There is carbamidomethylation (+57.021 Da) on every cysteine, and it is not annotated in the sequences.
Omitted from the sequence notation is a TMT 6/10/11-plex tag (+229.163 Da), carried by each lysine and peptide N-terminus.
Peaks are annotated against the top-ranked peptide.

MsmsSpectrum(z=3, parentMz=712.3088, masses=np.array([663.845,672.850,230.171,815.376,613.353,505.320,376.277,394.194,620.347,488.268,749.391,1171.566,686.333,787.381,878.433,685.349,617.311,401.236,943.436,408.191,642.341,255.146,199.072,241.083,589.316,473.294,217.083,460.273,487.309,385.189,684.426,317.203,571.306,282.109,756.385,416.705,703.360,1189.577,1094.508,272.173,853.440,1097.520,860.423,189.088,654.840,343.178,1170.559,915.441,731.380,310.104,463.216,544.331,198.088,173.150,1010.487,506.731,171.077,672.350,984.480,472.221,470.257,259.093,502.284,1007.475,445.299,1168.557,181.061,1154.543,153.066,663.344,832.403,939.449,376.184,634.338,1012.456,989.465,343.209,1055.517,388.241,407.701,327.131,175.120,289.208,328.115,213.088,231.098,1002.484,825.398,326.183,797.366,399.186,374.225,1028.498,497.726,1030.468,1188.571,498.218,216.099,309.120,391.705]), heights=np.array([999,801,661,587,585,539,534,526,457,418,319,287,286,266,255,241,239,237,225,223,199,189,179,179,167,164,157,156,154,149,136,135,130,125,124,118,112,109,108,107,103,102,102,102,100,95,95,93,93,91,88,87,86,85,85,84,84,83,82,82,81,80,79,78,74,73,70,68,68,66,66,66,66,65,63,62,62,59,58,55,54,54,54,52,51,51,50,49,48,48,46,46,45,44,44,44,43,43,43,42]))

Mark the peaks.
376.277 y1 +K, 505.320 y2 +E, 620.347 y3 +D, 749.391 y4 +E, 878.433 y5 +E, 1007.475 y6 +E, 1094.508 y7 +S, 401.236 b3 +GGG, 488.268 b4 +S, 617.311 b5 +E, 487.309 y2-H2O, 731.380 y4-H2O, 860.423 y5-H2O, 989.465 y6-H2O, 470.257 b4-H2O, 686.333 b6-H3PO4, 815.376 b7-H3PO4, 943.436 b8-H3PO4, 1030.468 b9-H3PO4, 460.273 a4, 589.316 a5, 230.171 whole tag

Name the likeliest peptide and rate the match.
1. GGGSES(+79.97)EQSEEEDEK	99%

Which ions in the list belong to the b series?
b3, b4 and b5.

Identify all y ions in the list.
y1, y2, y3, y4, y5, y6 and y7.

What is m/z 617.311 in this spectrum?
m/z 617.311 is due to b5, that is, the first 5 residues (GGGSE), charge 1+.